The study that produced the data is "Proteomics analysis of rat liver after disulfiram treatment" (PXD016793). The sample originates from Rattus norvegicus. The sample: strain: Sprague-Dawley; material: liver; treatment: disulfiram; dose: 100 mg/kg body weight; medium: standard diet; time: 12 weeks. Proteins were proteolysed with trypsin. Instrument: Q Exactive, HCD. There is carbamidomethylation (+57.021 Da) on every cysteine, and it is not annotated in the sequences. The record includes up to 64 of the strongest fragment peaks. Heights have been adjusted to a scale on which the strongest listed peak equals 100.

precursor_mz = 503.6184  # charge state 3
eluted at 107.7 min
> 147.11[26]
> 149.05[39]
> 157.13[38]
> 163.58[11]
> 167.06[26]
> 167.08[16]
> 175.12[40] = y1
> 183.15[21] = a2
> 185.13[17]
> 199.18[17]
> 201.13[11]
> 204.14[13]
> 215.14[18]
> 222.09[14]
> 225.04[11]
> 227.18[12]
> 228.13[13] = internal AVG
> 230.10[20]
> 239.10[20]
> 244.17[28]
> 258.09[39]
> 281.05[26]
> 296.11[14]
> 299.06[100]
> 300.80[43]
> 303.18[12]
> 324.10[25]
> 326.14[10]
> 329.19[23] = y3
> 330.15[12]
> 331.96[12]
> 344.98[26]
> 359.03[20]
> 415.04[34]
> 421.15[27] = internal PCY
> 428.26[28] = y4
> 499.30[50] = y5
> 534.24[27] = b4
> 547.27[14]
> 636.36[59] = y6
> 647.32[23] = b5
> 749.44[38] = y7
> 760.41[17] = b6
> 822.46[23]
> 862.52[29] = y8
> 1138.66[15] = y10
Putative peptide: LPCYLIIHAVGPR
Est. probability: 99%
Mods: only the fixed ones; Precursor error: +0.0 ppm; Matched intensity: 35%; Backbone bonds with an ion: 9 of 12; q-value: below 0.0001; Residues the ladder does not order: L1-C3, G11-P12